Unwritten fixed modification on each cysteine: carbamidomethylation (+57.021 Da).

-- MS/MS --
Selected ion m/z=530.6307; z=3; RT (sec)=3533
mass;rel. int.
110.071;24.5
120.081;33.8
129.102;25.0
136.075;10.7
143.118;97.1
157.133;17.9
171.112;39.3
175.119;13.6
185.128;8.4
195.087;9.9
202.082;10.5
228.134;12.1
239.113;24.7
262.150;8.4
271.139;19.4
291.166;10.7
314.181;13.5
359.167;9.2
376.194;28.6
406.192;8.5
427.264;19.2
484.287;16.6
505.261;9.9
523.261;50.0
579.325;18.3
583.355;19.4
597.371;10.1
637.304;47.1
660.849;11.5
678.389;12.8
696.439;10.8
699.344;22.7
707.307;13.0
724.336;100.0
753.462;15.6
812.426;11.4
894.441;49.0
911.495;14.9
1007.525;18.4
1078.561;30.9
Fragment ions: 120.081 F immonium | 143.118 a2+ | 157.133 internal AL-CO | 171.112 b2+ | 175.119 y1+ | 185.128 internal AL | 202.082 internal SN | 262.150 y2+ | 314.181 internal K[+114.0429]A | 359.167 y3-NH3+ | 376.194 y3+ | 427.264 internal K[+114.0429]AL | 484.287 internal K[+114.0429]ALG | 523.261 y4+ | 583.355 b5+ | 637.304 y5+ | 660.849 y11++ | 696.439 b6+ | 707.307 y6-NH3+ | 724.336 y6+ | 753.462 b7+ | 894.441 y8+ | 1007.525 y9+ | 1078.561 y10+
Sequence: GLVK[+114.0429]ALGLSNFNSR
Posterior probability: 0.99
Modifications: a diglycine remnant of ubiquitin on K4
Chemical formula: C69H116N22O21
Calculated monoisotopic mass: 1588.8685 Da
Backbone bonds with an ion: 12 of 13
Organism: Mus musculus
Neutral mass: 1588.870 Da
Order taken from the database: G1-L2

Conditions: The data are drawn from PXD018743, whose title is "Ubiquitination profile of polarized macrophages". The sample under study is from Mus musculus. Conditions of this sample: material: macrophages; treatment: interleukin-4; extract: K-ε-GG ubiquitin remnant peptide enrichment. The digesting enzyme was trypsin. Instrument used: Q Exactive. Fragmentation used: HCD.